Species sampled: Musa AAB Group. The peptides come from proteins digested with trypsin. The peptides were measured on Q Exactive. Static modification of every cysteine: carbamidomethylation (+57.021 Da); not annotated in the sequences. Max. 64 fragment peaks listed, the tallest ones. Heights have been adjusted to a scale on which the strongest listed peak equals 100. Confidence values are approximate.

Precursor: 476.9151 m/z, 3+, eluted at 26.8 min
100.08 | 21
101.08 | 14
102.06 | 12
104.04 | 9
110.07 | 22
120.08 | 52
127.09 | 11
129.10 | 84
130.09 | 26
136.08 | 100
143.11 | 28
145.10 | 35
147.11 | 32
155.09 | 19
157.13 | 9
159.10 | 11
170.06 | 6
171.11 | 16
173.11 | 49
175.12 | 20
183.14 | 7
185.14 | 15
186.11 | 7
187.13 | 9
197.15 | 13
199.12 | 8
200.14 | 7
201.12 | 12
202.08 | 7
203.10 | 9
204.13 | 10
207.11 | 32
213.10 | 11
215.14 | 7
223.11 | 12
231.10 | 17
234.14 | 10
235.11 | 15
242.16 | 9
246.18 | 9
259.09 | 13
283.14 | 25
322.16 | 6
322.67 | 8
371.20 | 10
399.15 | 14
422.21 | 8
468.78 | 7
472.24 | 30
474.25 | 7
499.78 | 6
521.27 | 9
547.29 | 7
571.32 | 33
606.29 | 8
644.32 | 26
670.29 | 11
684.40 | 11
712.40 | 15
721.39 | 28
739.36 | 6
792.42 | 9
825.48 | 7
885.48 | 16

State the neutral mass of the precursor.
1427.723 Da, where the mass equals 3 times (m/z − 1.00728).

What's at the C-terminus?
Lysine (K)

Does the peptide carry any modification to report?
No, there is none to report.

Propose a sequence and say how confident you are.
ATEELSNIVTHSK
ID confidence: confident
Not ruled out: n/a

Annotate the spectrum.
y1 147.11 | y2 234.14 | y3 371.20 | y3 2+ 186.11 | y5 571.32 | y6 684.40 | y8 885.48 | y9 2+ 499.78 | a2 145.10 | immonium E 102.06 | immonium H 110.07

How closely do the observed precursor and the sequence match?
By calculation the m/z is 476.9158, which means an error of -1.5 ppm.